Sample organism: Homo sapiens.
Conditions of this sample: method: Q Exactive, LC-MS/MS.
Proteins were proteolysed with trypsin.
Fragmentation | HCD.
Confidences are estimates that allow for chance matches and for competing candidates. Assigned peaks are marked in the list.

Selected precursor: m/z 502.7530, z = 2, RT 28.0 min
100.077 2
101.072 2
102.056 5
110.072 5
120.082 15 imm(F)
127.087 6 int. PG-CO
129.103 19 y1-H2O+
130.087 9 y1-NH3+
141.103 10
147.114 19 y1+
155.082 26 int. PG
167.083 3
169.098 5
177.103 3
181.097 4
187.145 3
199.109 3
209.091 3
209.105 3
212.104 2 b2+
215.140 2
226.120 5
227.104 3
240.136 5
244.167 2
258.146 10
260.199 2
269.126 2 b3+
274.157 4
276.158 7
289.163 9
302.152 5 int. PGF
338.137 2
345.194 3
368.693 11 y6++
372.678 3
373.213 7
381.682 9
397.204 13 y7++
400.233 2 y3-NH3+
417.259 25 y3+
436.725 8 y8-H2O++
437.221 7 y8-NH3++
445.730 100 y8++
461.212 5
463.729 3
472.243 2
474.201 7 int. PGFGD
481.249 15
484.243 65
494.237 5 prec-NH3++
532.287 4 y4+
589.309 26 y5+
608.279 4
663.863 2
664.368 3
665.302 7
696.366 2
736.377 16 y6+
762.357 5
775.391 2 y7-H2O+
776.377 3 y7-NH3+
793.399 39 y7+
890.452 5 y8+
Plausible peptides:
* [+43.0058]-APGFGDNRK 99%
Modifications: carbamylation on the N-terminus
Precursor error: +7.9 ppm
Explained intensity: 62%